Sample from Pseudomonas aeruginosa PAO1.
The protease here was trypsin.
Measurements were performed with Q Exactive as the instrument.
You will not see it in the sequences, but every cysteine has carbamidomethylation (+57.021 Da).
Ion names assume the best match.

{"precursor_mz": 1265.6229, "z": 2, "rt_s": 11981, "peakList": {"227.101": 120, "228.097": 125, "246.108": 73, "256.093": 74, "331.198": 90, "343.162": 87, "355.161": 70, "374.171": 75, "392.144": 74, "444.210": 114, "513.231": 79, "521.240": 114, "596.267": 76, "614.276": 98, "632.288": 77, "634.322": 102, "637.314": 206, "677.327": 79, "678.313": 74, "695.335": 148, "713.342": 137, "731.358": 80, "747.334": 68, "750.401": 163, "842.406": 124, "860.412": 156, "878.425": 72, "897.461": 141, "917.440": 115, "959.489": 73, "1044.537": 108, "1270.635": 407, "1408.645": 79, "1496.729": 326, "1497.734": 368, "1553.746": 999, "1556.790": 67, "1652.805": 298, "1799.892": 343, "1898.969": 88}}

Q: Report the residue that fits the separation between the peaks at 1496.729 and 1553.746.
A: The step is 57.017; glycine (G) has residue mass 57.021 and matches it.

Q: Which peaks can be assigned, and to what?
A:
m/z 1553.746: y13
m/z 1270.635: y10
m/z 1497.734: y12 iso1
m/z 1799.892: y15
m/z 1496.729: y12
m/z 1652.805: y14
m/z 637.314: y5
m/z 750.401: y6
m/z 860.412: b9-H2O
m/z 897.461: y7
m/z 713.342: b8-H2O
m/z 228.097: b3-H2O
m/z 227.101: int PE
m/z 521.240: int PEFF
m/z 1044.537: y8
m/z 634.322: int PEFFI
m/z 614.276: b7-H2O
m/z 1898.969: y16
m/z 343.162: int GIGD
m/z 731.358: b8
m/z 513.231: b6-H2O
m/z 632.288: b7
m/z 374.171: int PEF
m/z 392.144: int FDE
m/z 959.489: b10-H2O
m/z 246.108: b3
m/z 878.425: b9
m/z 747.334: int PEPEFF

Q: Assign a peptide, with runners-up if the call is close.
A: STGIGDTVFVGPEPEFFIFDEVK
Estimated confidence: 99%

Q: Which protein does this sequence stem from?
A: Glutamine synthetase (glnA, Q9HU65), residues 118 to 140.